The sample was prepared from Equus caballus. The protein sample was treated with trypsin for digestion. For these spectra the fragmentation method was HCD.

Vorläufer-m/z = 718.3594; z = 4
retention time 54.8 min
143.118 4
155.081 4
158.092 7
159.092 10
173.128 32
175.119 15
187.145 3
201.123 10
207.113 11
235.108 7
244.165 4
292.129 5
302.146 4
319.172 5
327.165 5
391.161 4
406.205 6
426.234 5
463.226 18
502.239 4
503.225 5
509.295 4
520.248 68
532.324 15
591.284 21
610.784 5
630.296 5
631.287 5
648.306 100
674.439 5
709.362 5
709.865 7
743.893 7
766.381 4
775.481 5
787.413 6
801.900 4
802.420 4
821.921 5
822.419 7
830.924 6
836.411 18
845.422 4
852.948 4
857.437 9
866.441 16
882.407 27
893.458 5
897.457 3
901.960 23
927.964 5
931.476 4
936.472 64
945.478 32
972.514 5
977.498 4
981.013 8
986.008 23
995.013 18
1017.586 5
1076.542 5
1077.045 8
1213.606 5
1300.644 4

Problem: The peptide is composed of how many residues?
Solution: 31 amino acid residues.

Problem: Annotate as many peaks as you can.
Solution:
y1: 175.12
y3: 319.17
y4: 406.21
y5: 463.23
y6: 520.25
y7: 591.28
y8: 648.31
y10: 882.41
b2: 201.12
b15^2: 743.89
b16^2: 787.41
b17^2: 830.92
b18^2: 866.44
b19^2: 901.96
b20^2: 945.48
b21^2: 995.01
b22^2: 1076.54
y1-NH3: 158.09
y3-NH3: 302.15
y6-H2O: 502.24
y6-NH3: 503.23
y8-H2O: 630.30
b4-H2O: 327.17
b5-H2O: 426.23
b17-H2O^2: 821.92
b18-H2O^2: 857.44
b20-H2O^2: 936.47
b21-H2O^2: 986.01
a2: 173.13
internal GP: 155.08
internal YA-CO: 207.11
internal YA: 235.11
internal YAG: 292.13
b17-H2O^2 M+1: 822.42
b22^2 M+1: 1077.05

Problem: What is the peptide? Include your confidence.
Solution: SLGSVQSPSHRGPPVSSAASVYAGAGGSGSR 99%